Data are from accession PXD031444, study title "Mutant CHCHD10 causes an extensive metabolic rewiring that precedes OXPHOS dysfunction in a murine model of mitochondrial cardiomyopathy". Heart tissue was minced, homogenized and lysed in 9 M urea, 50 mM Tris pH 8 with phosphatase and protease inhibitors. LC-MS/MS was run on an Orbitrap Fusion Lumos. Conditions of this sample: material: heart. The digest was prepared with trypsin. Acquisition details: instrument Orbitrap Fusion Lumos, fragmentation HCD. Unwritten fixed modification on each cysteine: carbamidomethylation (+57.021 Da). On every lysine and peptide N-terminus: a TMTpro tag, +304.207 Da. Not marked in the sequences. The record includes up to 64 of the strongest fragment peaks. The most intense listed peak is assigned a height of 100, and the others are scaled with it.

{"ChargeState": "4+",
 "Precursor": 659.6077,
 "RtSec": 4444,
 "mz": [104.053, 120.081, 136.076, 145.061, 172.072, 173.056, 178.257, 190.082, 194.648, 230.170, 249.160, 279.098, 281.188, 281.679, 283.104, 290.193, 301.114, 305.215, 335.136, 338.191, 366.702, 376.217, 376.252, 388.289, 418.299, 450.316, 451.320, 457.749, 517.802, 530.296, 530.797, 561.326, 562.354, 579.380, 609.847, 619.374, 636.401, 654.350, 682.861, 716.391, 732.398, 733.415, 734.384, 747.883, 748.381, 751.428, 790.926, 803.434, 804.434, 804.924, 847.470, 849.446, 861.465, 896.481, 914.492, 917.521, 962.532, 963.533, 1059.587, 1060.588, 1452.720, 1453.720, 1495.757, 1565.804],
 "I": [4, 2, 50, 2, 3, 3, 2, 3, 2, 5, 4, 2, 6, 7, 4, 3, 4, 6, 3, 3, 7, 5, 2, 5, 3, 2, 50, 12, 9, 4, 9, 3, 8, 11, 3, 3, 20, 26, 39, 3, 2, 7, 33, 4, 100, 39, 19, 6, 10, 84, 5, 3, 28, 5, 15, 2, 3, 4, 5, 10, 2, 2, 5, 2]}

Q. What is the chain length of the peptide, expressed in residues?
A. 18 residues in total.

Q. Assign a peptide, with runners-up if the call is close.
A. ITFRPDSADGMLLYN[Deamidated]GQK, secure

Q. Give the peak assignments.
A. 748.38 = b11²⁺; 804.92 = b12²⁺; 451.32 = y1; 136.08 = immonium Y; 682.86 = b10²⁺; 751.43 = y4; 861.47 = b13²⁺; 654.35 = b9²⁺; 636.40 = y3; 914.49 = y5; 457.75 = y5²⁺; 579.38 = y2; 517.80 = b6²⁺; 562.35 = y2-NH3; 733.42 = y4-H2O; 281.68 = y2-NH3²⁺; 305.22 = intact tag; 376.22 = y4²⁺; 1495.76 = b11; 104.05 = immonium M; 301.11 = internal N[Deamidated]GQ; 418.30 = b1; 619.37 = y3-NH3; 290.19 = y2²⁺; 173.06 = internal DG; 279.10 = internal YN[Deamidated]; 120.08 = immonium F; 145.06 = internal DG-CO